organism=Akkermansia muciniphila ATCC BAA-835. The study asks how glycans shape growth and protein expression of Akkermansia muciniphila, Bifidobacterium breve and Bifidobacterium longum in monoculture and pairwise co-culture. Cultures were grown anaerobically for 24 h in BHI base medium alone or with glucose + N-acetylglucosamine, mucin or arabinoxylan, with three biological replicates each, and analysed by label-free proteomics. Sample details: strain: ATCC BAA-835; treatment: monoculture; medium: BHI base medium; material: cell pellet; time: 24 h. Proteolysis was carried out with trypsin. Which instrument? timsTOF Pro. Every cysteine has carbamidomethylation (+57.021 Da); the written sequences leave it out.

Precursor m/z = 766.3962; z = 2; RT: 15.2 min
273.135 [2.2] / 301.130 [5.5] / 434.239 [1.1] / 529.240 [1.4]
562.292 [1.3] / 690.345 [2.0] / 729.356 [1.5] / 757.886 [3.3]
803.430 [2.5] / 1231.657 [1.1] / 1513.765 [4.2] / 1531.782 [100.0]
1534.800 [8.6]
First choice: HYLDSLIQQGTTR (confident, 99%)
Molecular formula: C66H106N20O22
Monoisotopic mass: 1530.7791 Da
Error: -0.8 ppm
Intensity explained: 91%
Protein match: Type-4 uracil-DNA glycosylase (Amuc_1116, B2UR57)
Location: 11-23
Protein's organism: Akkermansia muciniphila
Residues the ladder does not order: H1-Y2, L3-D4, S5-L6, G10-R13
Ion assignments:
m/z 1531.782: prec
m/z 301.130: b2
m/z 757.886: prec-NH3++
m/z 803.430: y7
m/z 273.135: a2
m/z 690.345: y6
m/z 729.356: b6
m/z 529.240: b4
m/z 562.292: y5
m/z 434.239: y4
m/z 1231.657: y11